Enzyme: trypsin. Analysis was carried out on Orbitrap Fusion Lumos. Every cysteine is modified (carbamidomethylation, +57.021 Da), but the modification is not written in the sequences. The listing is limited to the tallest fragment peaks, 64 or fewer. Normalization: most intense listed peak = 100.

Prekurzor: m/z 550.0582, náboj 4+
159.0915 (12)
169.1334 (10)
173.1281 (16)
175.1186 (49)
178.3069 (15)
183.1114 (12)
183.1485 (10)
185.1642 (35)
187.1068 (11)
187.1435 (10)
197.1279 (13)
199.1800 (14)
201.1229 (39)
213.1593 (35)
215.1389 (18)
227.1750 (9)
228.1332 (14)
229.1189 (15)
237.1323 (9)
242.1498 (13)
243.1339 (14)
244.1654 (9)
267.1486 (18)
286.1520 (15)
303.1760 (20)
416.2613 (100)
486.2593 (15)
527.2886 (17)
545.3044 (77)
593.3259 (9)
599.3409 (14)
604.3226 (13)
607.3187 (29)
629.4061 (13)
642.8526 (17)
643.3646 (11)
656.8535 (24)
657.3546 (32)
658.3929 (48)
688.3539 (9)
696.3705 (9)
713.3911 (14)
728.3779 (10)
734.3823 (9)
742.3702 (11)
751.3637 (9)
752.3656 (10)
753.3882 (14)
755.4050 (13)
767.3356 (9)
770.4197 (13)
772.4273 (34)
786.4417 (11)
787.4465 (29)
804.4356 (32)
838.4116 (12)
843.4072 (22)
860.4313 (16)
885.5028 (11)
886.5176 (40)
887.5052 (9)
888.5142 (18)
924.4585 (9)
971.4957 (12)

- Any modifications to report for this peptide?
  No, none to report.

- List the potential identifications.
  1. KIEDLEDKIEVLNLELQR, firm

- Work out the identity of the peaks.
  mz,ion
175.1186,y1
303.1760,y2
416.2613,y3
545.3044,y4
658.3929,y5
772.4273,y6
885.5028,y7
486.2593,b4
599.3409,b5
728.3779,b6
843.4072,b7
971.4957,b8
607.3187,b10++
656.8535,b11++
713.3911,b12++
770.4197,b13++
286.1520,y2-NH3
527.2886,y4-H2O
755.4050,y6-NH3
185.1642,internal-VL-CO
201.1229,internal-DL-CO
213.1593,internal-VL
215.1389,internal-IE-CO
228.1332,internal-LN
229.1189,internal-DL
242.1498,internal-LQ
243.1339,internal-IE
657.3546,b11++ M+1

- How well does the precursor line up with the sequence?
  m/z calculated: 550.0573. Resulting error: +1.6 ppm.

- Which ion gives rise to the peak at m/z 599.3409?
  m/z 599.3409 is b5: the first 5 residues (KIEDL), charge 1+.